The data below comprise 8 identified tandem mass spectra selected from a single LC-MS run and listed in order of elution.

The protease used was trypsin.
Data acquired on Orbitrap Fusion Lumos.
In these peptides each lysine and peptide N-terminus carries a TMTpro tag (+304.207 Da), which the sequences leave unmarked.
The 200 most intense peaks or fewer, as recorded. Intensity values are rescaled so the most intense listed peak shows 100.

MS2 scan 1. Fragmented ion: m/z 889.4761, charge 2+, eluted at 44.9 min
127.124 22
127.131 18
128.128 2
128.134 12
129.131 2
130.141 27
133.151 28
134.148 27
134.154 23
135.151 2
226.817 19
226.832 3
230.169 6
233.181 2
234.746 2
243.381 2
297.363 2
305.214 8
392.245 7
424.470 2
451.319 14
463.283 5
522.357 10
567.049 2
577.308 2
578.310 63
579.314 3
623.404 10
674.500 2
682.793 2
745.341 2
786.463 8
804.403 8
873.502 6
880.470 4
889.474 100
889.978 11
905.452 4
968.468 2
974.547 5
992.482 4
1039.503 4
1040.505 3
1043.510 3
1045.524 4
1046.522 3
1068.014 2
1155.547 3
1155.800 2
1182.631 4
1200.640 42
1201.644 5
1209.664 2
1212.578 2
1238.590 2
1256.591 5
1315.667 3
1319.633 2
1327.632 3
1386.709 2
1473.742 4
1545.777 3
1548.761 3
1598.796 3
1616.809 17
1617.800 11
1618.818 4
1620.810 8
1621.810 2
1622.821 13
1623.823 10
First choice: SADPETSYTAK
Confidence in the match: firm, 99%
Competing matches: none
Neutral mass: 1776.938 Da
Peaks accounted for: 451.319 y1; 522.357 y2; 623.404 y3; 786.463 y4; 873.502 y5; 974.547 y6; 1200.640 y8; 1315.667 y9; 1386.709 y10; 392.245 b1; 463.283 b2; 578.310 b3; 804.403 b5; 905.452 b6; 992.482 b7; 1155.547 b8; 1256.591 b9; 1327.632 b10; 1182.631 y8-18; 1238.590 b9-18; 880.470 precursor-18(2+); 889.474 precursor(2+); 305.214 cleaved tag; 127.124 tag reporter; 127.131 tag reporter; 128.128 tag reporter; 128.134 tag reporter; 129.131 tag reporter; 130.141 tag reporter; 133.151 tag reporter; 134.148 tag reporter; 134.154 tag reporter; 135.151 tag reporter; 579.314 b3 13C; 889.978 precursor(2+) 13C; 1201.644 y8 13C

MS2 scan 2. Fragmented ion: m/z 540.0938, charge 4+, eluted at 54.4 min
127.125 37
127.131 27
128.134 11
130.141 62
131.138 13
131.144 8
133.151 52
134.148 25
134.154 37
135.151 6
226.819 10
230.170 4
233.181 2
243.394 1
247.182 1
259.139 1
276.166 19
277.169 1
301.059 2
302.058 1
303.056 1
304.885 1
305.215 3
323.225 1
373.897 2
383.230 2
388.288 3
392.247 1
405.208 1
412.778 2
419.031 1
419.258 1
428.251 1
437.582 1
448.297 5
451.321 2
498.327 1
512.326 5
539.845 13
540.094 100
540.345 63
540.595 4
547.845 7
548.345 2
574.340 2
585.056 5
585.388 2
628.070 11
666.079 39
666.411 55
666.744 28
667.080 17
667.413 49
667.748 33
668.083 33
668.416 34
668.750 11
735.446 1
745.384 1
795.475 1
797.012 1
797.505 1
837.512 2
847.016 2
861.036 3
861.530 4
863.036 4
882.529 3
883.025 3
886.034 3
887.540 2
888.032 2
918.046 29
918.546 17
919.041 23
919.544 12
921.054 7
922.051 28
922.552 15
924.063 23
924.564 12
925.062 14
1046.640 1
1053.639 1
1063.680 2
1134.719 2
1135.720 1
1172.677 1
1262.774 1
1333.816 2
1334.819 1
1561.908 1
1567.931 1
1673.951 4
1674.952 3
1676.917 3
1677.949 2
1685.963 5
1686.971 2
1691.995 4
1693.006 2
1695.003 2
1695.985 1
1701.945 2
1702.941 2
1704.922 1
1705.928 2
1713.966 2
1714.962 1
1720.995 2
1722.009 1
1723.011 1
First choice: SKAQALLKETR
Confidence in the match: firm, 99%
Competing matches: none
Neutral mass: 2156.346 Da
Peaks accounted for: 276.166 y2; 405.208 y3; 837.512 y4; 419.258 y4(2+); 1063.680 y6; 1134.719 y7; 1262.774 y8; 1333.816 y9; 392.247 b1; 412.778 b2(2+); 448.297 b3(2+); 512.326 b4(2+); 547.845 b5(2+); 585.056 b8(3+); 628.070 b9(3+); 259.139 y2-17; 540.094 precursor(4+); 305.215 cleaved tag; 127.125 tag reporter; 127.131 tag reporter; 128.134 tag reporter; 130.141 tag reporter; 131.138 tag reporter; 131.144 tag reporter; 133.151 tag reporter; 134.148 tag reporter; 134.154 tag reporter; 135.151 tag reporter; 277.169 y2 13C; 540.345 precursor(4+) 13C; 540.595 precursor(4+) 13C2; 548.345 b5(2+) 13C; 585.388 b8(3+) 13C; 1135.720 y7 13C; 1334.819 y9 13C

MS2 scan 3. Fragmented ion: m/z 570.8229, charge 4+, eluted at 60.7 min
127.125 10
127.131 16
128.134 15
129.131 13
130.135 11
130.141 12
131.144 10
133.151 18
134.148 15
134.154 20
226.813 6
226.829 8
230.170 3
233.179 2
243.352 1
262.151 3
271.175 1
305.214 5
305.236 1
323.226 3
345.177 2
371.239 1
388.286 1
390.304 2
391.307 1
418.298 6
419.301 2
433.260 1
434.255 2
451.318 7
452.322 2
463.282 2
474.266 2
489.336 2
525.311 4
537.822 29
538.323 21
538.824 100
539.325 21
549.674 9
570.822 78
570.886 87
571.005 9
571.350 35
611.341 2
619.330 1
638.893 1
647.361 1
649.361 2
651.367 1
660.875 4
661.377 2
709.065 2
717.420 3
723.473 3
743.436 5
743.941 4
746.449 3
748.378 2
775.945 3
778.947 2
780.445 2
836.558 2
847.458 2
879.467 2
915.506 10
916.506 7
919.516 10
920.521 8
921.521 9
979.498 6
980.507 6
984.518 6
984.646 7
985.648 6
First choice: EGQEVIVQIDKEER
Confidence in the match: good, 90%
Competing matches: none
Neutral mass: 2279.262 Da
Peaks accounted for: 433.260 y4(2+); 611.341 y7(2+); 660.875 y8(2+); 717.420 y9(2+); 434.255 b1; 619.330 b3; 748.378 b4; 847.458 b5; 915.506 y13-17(2+); 463.282 a2; 570.822 precursor(4+); 305.214 cleaved tag; 127.125 tag reporter; 127.131 tag reporter; 128.134 tag reporter; 129.131 tag reporter; 130.135 tag reporter; 130.141 tag reporter; 131.144 tag reporter; 133.151 tag reporter; 134.148 tag reporter; 134.154 tag reporter; 661.377 y8(2+) 13C

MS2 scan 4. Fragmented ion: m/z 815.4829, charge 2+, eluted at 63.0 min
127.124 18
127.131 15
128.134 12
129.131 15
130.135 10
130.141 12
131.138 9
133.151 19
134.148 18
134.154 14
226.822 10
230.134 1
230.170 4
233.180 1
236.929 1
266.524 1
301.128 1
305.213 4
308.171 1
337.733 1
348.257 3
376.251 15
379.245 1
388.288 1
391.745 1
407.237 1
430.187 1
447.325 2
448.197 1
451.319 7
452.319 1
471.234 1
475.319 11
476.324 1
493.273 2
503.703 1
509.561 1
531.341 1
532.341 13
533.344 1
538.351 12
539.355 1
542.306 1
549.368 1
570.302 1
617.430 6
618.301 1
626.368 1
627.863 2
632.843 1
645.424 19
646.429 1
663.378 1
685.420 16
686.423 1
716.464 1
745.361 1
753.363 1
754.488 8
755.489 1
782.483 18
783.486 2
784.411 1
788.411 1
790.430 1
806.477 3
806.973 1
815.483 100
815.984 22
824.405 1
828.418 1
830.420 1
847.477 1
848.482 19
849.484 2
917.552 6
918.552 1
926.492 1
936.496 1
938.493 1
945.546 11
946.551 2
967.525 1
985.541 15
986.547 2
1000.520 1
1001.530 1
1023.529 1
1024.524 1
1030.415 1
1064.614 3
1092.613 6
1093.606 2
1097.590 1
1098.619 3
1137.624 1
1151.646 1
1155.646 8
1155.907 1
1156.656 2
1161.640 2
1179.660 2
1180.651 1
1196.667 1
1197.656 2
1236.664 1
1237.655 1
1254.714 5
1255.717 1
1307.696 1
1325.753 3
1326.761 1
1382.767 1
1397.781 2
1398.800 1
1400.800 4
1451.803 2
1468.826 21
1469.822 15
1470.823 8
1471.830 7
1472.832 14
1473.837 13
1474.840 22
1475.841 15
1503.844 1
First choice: AVGLHYFSK
Confidence in the match: firm, 99%
Competing matches: none
Neutral mass: 1628.951 Da
Peaks accounted for: 451.319 y1; 538.351 y2; 685.420 y3; 848.482 y4; 985.541 y5; 493.273 y5(2+); 1098.619 y6; 1155.646 y7; 1254.714 y8; 627.863 y8(2+); 376.251 b1; 475.319 b2; 532.341 b3; 645.424 b4; 782.483 b5; 391.745 b5(2+); 945.546 b6; 1092.613 b7; 967.525 y5-18; 1161.640 b8-18; 348.257 a1; 447.325 a2; 617.430 a4; 754.488 a5; 917.552 a6; 1064.614 a7; 806.477 precursor-18(2+); 815.483 precursor(2+); 301.128 HY internal; 308.171 GLH internal; 407.237 VGLH internal; 448.197 HYF internal; 471.234 GLHY internal; 305.213 cleaved tag; 127.124 tag reporter; 127.131 tag reporter; 128.134 tag reporter; 129.131 tag reporter; 130.135 tag reporter; 130.141 tag reporter; 131.138 tag reporter; 133.151 tag reporter; 134.148 tag reporter; 134.154 tag reporter; 452.319 y1 13C; 476.324 b2 13C; 533.344 b3 13C; 539.355 y2 13C; 646.429 b4 13C; 686.423 y3 13C; 755.489 a5 13C; 783.486 b5 13C; 806.973 precursor-18(2+) 13C; 815.984 precursor(2+) 13C; 849.484 y4 13C; 918.552 a6 13C; 946.551 b6 13C; 986.547 y5 13C; 1156.656 y7 13C; 1255.717 y8 13C

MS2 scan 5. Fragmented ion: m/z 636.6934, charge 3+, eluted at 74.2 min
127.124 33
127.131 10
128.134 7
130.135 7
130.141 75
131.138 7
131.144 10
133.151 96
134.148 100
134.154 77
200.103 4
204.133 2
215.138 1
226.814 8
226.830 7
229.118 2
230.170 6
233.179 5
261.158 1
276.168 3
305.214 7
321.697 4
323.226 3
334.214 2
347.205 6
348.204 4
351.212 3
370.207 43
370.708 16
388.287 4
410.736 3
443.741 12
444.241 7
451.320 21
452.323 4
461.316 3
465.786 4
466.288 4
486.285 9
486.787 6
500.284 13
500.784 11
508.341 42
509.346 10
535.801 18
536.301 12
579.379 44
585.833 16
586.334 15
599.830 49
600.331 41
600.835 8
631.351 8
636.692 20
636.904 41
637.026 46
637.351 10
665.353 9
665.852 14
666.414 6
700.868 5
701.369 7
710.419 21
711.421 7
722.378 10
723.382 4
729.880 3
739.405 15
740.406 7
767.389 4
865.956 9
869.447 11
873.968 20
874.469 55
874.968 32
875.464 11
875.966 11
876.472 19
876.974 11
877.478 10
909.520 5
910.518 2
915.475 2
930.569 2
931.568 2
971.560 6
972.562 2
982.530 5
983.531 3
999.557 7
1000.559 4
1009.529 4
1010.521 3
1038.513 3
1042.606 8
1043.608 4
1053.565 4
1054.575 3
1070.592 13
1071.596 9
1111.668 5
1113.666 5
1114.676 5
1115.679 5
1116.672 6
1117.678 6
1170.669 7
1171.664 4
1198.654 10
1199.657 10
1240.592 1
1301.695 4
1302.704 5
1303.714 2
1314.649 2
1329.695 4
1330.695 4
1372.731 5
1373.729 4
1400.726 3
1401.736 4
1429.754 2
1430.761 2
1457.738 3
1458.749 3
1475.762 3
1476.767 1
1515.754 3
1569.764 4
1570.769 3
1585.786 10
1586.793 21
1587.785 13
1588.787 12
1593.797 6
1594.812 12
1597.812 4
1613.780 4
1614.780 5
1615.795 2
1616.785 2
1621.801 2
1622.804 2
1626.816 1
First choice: RYDFLAQMAGK
Confidence in the match: firm, 99%
Competing matches: none
Neutral mass: 1907.058 Da
Peaks accounted for: 451.320 y1; 508.341 y2; 579.379 y3; 710.419 y4; 909.520 y6; 461.316 b1; 739.405 b3; 370.207 b3(2+); 443.741 b4(2+); 999.557 b5; 500.284 b5(2+); 1070.592 b6; 535.801 b6(2+); 1198.654 b7; 599.830 b7(2+); 1329.695 b8; 665.353 b8(2+); 1400.726 b9; 700.868 b9(2+); 1429.754 y10-18; 722.378 b3-17; 869.447 b4-17; 982.530 b5-17; 1053.565 b6-17; 971.560 a5; 1042.606 a6; 1301.695 a8; 1372.731 a9; 636.692 precursor(3+); 200.103 AQ internal; 261.158 FL internal; 305.214 cleaved tag; 127.124 tag reporter; 127.131 tag reporter; 128.134 tag reporter; 130.135 tag reporter; 130.141 tag reporter; 131.138 tag reporter; 131.144 tag reporter; 133.151 tag reporter; 134.148 tag reporter; 134.154 tag reporter; 370.708 b3(2+) 13C; 444.241 b4(2+) 13C; 452.323 y1 13C; 500.784 b5(2+) 13C; 509.346 y2 13C; 536.301 b6(2+) 13C; 600.331 b7(2+) 13C; 600.835 b7(2+) 13C2; 665.852 b8(2+) 13C; 701.369 b9(2+) 13C; 711.421 y4 13C; 723.382 b3-17 13C; 740.406 b3 13C; 910.518 y6 13C; 972.562 a5 13C; 983.531 b5-17 13C; 1000.559 b5 13C; 1043.608 a6 13C; 1054.575 b6-17 13C; 1071.596 b6 13C; 1199.657 b7 13C; 1302.704 a8 13C; 1303.714 a8 13C2; 1330.695 b8 13C; 1373.729 a9 13C; 1401.736 b9 13C; 1430.761 y10-18 13C

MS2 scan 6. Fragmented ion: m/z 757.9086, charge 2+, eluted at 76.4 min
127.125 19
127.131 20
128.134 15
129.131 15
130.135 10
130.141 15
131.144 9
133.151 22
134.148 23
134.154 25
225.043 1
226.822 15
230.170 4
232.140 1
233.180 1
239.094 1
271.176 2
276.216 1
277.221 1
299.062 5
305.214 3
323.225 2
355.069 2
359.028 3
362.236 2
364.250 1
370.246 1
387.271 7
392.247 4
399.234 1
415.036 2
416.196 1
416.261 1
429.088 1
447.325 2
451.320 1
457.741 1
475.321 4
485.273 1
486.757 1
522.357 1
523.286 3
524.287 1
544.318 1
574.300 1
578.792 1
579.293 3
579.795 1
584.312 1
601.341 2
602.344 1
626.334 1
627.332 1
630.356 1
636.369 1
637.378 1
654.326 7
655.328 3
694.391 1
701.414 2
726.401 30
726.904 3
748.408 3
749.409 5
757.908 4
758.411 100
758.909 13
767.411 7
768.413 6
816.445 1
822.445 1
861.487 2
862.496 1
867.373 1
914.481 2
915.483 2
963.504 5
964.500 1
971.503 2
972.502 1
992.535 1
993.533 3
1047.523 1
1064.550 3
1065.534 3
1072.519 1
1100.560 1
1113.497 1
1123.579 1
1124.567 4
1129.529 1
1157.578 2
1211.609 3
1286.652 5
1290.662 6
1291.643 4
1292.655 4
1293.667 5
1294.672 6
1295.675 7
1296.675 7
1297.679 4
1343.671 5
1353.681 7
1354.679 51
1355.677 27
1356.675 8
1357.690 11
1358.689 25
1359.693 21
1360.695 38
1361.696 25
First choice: SMMIFGQGAIR
Confidence in the match: good, 90%
Competing matches: none
Neutral mass: 1513.803 Da
Peaks accounted for: 416.261 y4; 544.318 y5; 601.341 y6; 748.408 y7; 861.487 y8; 992.535 y9; 1123.579 y10; 392.247 b1; 523.286 b2; 654.326 b3; 767.411 b4; 914.481 b5; 971.503 b6; 271.176 y2-17; 399.234 y4-17; 584.312 y6-17; 364.250 a1; 626.334 a3; 757.908 precursor(2+); 305.214 cleaved tag; 127.125 tag reporter; 127.131 tag reporter; 128.134 tag reporter; 129.131 tag reporter; 130.135 tag reporter; 130.141 tag reporter; 131.144 tag reporter; 133.151 tag reporter; 134.148 tag reporter; 134.154 tag reporter; 524.287 b2 13C; 602.344 y6 13C; 627.332 a3 13C; 655.328 b3 13C; 768.413 b4 13C; 862.496 y8 13C; 972.502 b6 13C

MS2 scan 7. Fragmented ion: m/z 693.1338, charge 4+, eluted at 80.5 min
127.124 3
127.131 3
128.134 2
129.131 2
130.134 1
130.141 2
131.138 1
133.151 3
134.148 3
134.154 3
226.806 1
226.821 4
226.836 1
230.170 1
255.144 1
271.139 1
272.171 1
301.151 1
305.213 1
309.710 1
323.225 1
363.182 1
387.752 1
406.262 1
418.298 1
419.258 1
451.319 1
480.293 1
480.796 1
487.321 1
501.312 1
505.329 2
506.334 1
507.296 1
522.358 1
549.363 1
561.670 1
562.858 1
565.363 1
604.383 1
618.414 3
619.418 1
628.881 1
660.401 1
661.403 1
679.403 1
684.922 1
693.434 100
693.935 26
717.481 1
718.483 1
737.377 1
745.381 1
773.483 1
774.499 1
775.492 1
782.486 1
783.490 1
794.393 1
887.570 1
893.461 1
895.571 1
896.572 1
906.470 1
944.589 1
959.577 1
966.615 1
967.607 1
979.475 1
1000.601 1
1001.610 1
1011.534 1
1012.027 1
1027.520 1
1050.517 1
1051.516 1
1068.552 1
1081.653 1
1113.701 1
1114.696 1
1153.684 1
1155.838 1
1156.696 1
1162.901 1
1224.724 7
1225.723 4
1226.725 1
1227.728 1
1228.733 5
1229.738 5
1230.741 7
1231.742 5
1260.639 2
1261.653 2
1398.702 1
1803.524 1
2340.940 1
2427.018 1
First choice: TVLVGNAAQTLHPIAGQGFNLGMR
Confidence in the match: firm, 99%
Competing matches: none
Neutral mass: 2768.506 Da
Peaks accounted for: 363.182 y3; 737.377 y6; 794.393 y7; 979.475 y9; 1050.517 y10; 1260.639 y12; 406.262 b1; 505.329 b2; 618.414 b3; 717.481 b4; 774.499 b5; 959.577 b7; 487.321 b2-18; 305.213 cleaved tag; 127.124 tag reporter; 127.131 tag reporter; 128.134 tag reporter; 129.131 tag reporter; 130.134 tag reporter; 130.141 tag reporter; 131.138 tag reporter; 133.151 tag reporter; 134.148 tag reporter; 134.154 tag reporter; 506.334 b2 13C; 619.418 b3 13C; 718.483 b4 13C; 1051.516 y10 13C; 1261.653 y12 13C
Probable co-eluting peptide: NALGILGGIPR [z=2] - 272.171 y2; 660.401 b4; 773.483 b5; 782.486 y8; 895.571 y9; 1000.601 b8

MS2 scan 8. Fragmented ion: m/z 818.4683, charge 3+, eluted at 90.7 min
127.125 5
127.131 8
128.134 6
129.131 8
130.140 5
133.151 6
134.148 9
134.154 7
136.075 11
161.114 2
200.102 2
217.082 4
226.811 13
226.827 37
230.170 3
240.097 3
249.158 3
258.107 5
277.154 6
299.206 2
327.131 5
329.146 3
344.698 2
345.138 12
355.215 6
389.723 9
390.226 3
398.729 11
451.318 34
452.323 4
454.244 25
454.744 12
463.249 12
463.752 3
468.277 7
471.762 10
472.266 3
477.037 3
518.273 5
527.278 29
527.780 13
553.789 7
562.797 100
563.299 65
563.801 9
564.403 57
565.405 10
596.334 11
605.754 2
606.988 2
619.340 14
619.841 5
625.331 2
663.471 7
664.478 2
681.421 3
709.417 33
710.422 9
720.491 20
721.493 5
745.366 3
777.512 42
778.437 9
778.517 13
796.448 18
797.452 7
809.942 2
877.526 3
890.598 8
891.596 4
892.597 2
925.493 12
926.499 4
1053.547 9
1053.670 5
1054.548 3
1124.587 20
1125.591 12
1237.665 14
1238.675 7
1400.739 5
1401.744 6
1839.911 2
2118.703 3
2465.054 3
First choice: YAGLSEQALYYIGGVIK
Confidence in the match: firm, 99%
Competing matches: none
Neutral mass: 2452.383 Da
Peaks accounted for: 451.318 y1; 564.403 y2; 663.471 y3; 720.491 y4; 777.512 y5; 890.598 y6; 1053.670 y7; 468.277 b1; 596.334 b3; 709.417 b4; 796.448 b5; 925.493 b6; 1053.547 b7; 1124.587 b8; 1237.665 b9; 1400.739 b10; 778.437 b5-18; 681.421 a4; 200.102 QA internal; 217.082 SE internal; 240.097 EQ-18 internal; 249.158 LY-28 internal; 258.107 EQ internal; 277.154 LY internal; 327.131 YY internal; 329.146 EQA internal; 345.138 SEQ internal; 136.075 Imm-Y; 127.125 tag reporter; 127.131 tag reporter; 128.134 tag reporter; 129.131 tag reporter; 130.140 tag reporter; 133.151 tag reporter; 134.148 tag reporter; 134.154 tag reporter; 452.323 y1 13C; 565.405 y2 13C; 664.478 y3 13C; 710.422 b4 13C; 721.493 y4 13C; 778.517 y5 13C; 797.452 b5 13C; 891.596 y6 13C; 892.597 y6 13C2; 926.499 b6 13C; 1054.548 b7 13C; 1125.591 b8 13C; 1238.675 b9 13C; 1401.744 b10 13C